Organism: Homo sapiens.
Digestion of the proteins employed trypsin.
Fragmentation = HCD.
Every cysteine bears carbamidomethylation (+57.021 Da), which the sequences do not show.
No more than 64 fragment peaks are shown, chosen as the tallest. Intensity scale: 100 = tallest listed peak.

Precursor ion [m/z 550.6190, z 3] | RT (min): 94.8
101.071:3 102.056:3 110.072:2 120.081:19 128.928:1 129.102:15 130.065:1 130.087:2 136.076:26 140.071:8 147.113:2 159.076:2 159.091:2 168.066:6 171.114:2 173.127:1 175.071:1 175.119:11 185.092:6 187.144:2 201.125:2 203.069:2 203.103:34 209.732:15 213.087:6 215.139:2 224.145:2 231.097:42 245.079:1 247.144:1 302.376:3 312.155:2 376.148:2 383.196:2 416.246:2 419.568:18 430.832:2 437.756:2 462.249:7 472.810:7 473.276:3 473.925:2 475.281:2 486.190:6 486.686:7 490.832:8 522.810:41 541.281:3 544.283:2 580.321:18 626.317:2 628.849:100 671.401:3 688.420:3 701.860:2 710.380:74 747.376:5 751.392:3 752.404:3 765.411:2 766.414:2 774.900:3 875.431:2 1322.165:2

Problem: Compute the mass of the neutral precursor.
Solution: 1648.835 Da, calculated as (m/z − 1.00728) × 3.

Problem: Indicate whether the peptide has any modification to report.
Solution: Negative.

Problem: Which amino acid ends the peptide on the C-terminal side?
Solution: Arginine, symbol R.

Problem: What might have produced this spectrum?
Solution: TEYPDVAWPLRFR
Reliability: 0.99

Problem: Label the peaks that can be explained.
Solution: 175.119: y1 +R, 688.420: y5, 437.756: y6(2+) +W, 473.276: y7(2+) +A, 522.810: y8(2+) +V, 580.321: y9(2+) +D, 628.849: y10(2+) +P, 419.568: y10(3+), 710.380: y11(2+) +Y, 473.925: y11(3+), 774.900: y12(2+) +E, 231.097: b2 +TE, 671.401: y5-17, 701.860: y11-17(2+), 213.087: b2-18, 376.148: b3-18, 203.103: a2, 171.114: internal VA, 312.155: internal PDV, 102.056: immonium E, 120.081: immonium F, 136.076: immonium Y, 159.091: immonium W